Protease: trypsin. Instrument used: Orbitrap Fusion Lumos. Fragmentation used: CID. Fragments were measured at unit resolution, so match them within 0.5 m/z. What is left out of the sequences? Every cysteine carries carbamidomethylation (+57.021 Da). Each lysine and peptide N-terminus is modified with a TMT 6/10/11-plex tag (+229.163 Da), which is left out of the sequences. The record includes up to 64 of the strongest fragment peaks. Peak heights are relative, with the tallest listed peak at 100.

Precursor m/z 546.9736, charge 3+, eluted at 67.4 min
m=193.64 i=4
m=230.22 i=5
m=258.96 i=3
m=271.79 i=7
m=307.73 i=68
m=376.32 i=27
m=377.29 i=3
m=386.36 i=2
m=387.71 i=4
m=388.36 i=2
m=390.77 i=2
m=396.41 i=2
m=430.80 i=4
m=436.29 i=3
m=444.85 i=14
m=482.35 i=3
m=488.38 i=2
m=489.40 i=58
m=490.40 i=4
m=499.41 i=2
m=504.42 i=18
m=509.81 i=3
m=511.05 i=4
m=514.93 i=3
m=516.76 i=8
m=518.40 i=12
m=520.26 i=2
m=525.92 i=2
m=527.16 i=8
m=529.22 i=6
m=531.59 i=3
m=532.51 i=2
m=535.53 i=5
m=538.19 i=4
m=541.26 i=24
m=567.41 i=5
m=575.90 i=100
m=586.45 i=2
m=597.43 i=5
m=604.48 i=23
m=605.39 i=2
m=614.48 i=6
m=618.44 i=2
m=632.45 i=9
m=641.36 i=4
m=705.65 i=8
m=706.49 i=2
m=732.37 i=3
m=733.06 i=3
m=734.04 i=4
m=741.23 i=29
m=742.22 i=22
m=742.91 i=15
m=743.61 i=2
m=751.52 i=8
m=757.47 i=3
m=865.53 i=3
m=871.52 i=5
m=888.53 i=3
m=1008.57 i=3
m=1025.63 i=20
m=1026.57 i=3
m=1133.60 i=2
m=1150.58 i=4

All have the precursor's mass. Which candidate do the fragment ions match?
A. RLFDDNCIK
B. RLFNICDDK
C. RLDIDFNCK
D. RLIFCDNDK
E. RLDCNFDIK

E, peptide RLDCNFDIK.

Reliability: secure
Annotated peaks: 307.73 (b3²⁺) | 376.32 (y1) | 377.29 (y1 M+1) | 386.36 (b1) | 387.71 (b4²⁺) | 444.85 (b5²⁺) | 482.35 (b2-NH3) | 489.40 (y2) | 490.40 (y2 M+1) | 499.41 (b2) | 504.42 (y6-H2O²⁺) | 518.40 (b6²⁺) | 541.26 (precursor-H2O³⁺) | 575.90 (b7²⁺) | 597.43 (b3-NH3) | 604.48 (y3) | 605.39 (y3 M+1) | 614.48 (b3) | 632.45 (b8²⁺) | 751.52 (y4) | 757.47 (b4-NH3) | 865.53 (y5) | 871.52 (b5-NH3) | 888.53 (b5) | 1008.57 (y6-NH3) | 1025.63 (y6) | 1026.57 (y6 M+1) | 1150.58 (b7)